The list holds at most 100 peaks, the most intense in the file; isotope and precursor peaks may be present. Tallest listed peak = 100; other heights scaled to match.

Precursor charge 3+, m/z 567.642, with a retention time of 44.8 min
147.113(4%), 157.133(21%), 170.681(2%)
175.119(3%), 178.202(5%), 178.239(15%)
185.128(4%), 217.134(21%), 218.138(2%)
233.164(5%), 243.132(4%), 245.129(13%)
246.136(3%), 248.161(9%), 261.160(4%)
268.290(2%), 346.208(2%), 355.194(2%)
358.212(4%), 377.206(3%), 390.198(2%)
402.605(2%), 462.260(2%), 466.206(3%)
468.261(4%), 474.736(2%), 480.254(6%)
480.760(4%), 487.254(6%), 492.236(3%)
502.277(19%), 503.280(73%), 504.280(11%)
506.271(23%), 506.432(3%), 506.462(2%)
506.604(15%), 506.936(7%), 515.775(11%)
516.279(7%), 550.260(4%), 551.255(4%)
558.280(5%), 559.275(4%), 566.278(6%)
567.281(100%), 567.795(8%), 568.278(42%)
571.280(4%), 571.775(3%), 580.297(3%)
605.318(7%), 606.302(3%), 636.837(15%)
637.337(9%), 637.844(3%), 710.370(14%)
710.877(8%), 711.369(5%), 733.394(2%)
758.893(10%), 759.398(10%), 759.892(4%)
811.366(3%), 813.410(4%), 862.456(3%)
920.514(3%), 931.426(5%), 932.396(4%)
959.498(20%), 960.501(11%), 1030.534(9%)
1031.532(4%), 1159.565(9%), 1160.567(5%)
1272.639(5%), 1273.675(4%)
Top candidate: AIPFLEAPEKLDETK [near certain, 99%]
Matched intensity: 39%
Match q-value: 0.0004
Source protein: Uncharacterized protein (I4F81_002723, A0ACC3BQ75)
Position in protein: 39-53
Neutral mass: 1699.904 Da
Stretches of unproven order: A1-I2, E9-K10
Fragment ions:
* 147.113 = y1
* 157.133 = a2
* 185.128 = b2
* 248.161 = y2
* 358.212 = int(IPF)
* 377.206 = y3
* 480.254 = y8²⁺
* 480.760 = y8²⁺ iso1
* 487.254 = int(PFLE)
* 492.236 = y4
* 506.271 = y13³⁺
* 506.604 = y13³⁺ iso1
* 506.936 = y13³⁺ iso2
* 515.775 = y9²⁺
* 516.279 = y9²⁺ iso1
* 571.280 = y10-H2O²⁺
* 571.775 = y10-NH3²⁺
* 580.297 = y10²⁺
* 605.318 = y5
* 636.837 = y11²⁺
* 637.337 = y11²⁺ iso1
* 637.844 = y11²⁺ iso2
* 710.370 = y12²⁺
* 710.877 = y12²⁺ iso1
* 758.893 = y13²⁺
* 759.398 = y13²⁺ iso1
* 862.456 = y7
* 959.498 = y8
* 960.501 = y8 iso1
* 1030.534 = y9
* 1031.532 = y9 iso1
* 1159.565 = y10
* 1160.567 = y10 iso1

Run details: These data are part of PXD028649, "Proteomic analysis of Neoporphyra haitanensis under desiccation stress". The sample was obtained from Pyropia haitanensis. Freeze-dried thalli lysed in SDT buffer, acetone-precipitated, trypsin-digested, desalted; peptides fractionated and analysed by nano-LC (Easy-nLC 1200, PepMap C18) MS/MS on an Orbitrap Fusion Lumos; label-free quantification. Experimental condition: material: thalli; treatment: desiccation to 5% relative water content. For digestion, trypsin was used. MS/MS on Orbitrap Fusion Lumos, fragmentation by HCD.